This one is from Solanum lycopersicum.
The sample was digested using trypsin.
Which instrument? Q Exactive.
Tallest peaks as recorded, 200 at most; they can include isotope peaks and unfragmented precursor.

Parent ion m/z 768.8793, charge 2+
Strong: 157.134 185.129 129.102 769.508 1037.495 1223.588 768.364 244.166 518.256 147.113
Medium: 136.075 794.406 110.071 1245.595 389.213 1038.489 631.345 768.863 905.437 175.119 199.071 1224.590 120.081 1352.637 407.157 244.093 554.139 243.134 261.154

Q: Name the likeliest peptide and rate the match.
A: ALESVDQYLEQNK
How sure: 0.99

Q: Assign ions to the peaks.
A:
- 147.113: y1
- 261.154: y2
- 389.213: y3
- 518.256: y4
- 631.345: y5
- 794.406: y6
- 1037.495: y8
- 1223.588: y10
- 1352.637: y11
- 185.129: b2
- 129.102: y1-H2O
- 905.437: y7-NH3
- 157.134: a2
- 243.134: internal LE
- 244.093: internal DQ
- 407.157: internal DQY
- 136.075: Imm-Y
- 1038.489: y8 isotope
- 1224.590: y10 isotope

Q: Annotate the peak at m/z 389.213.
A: At m/z 389.213 the ion is y3, which denotes the last 3 residues (QNK), charge 1+.